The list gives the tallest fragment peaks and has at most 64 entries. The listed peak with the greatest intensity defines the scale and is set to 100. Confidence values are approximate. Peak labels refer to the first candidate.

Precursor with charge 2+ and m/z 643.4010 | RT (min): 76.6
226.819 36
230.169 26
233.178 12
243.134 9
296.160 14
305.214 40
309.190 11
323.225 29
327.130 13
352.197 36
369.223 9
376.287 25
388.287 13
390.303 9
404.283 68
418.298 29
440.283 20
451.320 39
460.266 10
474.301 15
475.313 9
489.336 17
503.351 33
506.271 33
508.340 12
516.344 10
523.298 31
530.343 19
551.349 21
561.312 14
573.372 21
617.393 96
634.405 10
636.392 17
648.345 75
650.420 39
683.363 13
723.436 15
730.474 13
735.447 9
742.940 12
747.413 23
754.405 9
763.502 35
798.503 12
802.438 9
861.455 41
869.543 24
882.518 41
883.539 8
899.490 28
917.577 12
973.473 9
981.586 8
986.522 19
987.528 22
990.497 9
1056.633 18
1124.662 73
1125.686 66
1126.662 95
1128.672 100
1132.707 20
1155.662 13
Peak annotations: 369.223 is y3, 523.298 is y5, 735.447 is y7, 882.518 is y8, 404.283 is b1, 551.349 is b2, 650.420 is b3, 763.502 is b4, 917.577 is b6, 352.197 is y3-NH3, 506.271 is y5-NH3, 376.287 is a1, 305.214 is whole tag
Putative peptide: (tmtpro)-VFVLPGPPR (confident)
Theoretical neutral mass: 1284.7879 Da
Protein: Nucleotide-utilizing enzyme (cinA, Q6MNP3)
Location: 29-37
Measured neutral mass: 1284.787 Da
Order not fixed by the main ion series: P5-G6, P7-R9

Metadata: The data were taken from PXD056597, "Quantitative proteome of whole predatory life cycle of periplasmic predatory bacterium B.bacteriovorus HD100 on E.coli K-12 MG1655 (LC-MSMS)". Organism: Bdellovibrio bacteriovorus HD100. Experimental condition: strain: HD100 and K-12 MG1655; material: cell pellet; genotype: wild type; medium: Ca/HEPES buffer. Proteins were cut into peptides with trypsin. Instrument = Orbitrap Fusion Lumos.